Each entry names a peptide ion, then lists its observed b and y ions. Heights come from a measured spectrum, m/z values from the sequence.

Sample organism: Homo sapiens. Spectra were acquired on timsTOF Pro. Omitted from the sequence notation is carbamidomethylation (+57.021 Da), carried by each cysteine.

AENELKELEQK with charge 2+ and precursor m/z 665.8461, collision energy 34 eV
1184.579=30% (b10)
1130.605=28% (y9)
1056.521=37% (b9)
1016.562=29% (y8)
927.478=42% (b8)
887.520=62% (y7)
814.394=52% (b7)
774.436=100% (y6)
646.341=81% (y5)
557.257=34% (b5)
517.298=21% (y4)
444.173=29% (b4)
404.214=68% (y3)
315.130=40% (b3)
275.171=37% (y2)

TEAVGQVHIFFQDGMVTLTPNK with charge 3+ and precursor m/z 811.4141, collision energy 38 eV
1660.779=6% (b15)
1610.825=9% (y14)
1529.738=1% (b14)
1497.741=12% (y13)
1472.717=5% (b13)
1357.690=8% (b12)
1350.672=6% (y12)
1229.631=13% (b11)
1203.604=14% (y11)
1166.094=8% (y21^2+)
1101.572=48% (y20^2+)
1082.563=10% (b10)
1075.545=42% (y10)
1066.054=22% (y19^2+)
1038.017=7% (b19^2+)
1016.520=63% (y18^2+)
988.009=1% (y17^2+)
987.493=5% (b18^2+)
960.518=26% (y9)
935.495=8% (b9)
930.951=9% (b17^2+)
923.980=21% (y16^2+)
903.497=17% (y8)
880.427=8% (b16^2+)
874.445=13% (y15^2+)
830.893=11% (b15^2+)
822.410=34% (b8)
772.456=64% (y7)
765.373=36% (b14^2+)
736.862=8% (b13^2+)
685.352=14% (b7)
675.840=10% (y12^2+)
673.388=100% (y6)
615.319=7% (b11^2+)
602.306=7% (y11^2+)
586.283=6% (b6)
572.340=12% (y5)
541.785=17% (b10^2+)
538.276=11% (y10^2+)
468.251=11% (b9^2+)
459.256=10% (y4)
458.225=13% (b5)
401.203=14% (b4)
386.732=20% (y7^2+)
358.208=77% (y3)
302.135=81% (b3)
261.156=10% (y2)
231.098=18% (b2)

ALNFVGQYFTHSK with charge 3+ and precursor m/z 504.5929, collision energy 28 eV
1213.600=37% (y10)
1066.532=16% (y9)
967.463=63% (y8)
910.442=36% (y7)
782.383=85% (y6)
730.388=27% (b7)
720.867=100% (y12^2+)
683.333=22% (b12^2+)
619.320=56% (y5)
545.308=27% (b5)
472.251=76% (y4)
371.204=50% (y3)